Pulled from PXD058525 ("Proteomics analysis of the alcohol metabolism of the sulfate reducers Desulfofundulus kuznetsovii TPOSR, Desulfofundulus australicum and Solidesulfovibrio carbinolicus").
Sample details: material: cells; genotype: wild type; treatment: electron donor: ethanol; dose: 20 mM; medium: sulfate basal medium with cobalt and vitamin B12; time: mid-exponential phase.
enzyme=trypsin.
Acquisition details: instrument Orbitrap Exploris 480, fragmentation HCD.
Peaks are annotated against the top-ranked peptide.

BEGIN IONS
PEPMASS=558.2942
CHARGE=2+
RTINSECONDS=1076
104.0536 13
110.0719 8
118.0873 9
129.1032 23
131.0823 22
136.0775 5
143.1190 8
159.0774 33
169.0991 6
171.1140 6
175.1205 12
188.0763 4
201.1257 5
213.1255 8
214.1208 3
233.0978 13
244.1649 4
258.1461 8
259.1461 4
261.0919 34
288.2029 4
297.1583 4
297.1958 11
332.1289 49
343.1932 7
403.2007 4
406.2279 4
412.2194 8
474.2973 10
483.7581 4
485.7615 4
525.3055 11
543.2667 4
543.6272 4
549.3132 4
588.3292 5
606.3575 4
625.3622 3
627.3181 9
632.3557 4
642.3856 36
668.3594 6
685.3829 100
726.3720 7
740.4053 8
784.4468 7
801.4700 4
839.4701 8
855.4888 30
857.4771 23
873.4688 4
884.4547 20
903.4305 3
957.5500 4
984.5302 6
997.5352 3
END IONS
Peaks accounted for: 104.0536 -> imm M | 110.0719 -> imm H | 136.0775 -> imm Y | 143.1190 -> internal AV-CO | 171.1140 -> internal AV | 175.1205 -> y1 | 233.0978 -> a2 | 261.0919 -> b2 | 288.2029 -> y2 | 332.1289 -> b3 | 343.1932 -> y5++ | 483.7581 -> y8-H2O++ | 588.3292 -> y4 | 668.3594 -> y5-NH3 | 685.3829 -> y5 | 784.4468 -> y6 | 855.4888 -> y7 | 984.5302 -> y8
Candidates, best first: {"MEAVPYHLR": "90%"}
Modifications: none
Calculated monoisotopic mass: 1114.5593 Da
Share of listed intensity explained: 48%
Bonds covered: 7 of 8
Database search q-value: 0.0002
Precursor neutral mass: 1114.574 Da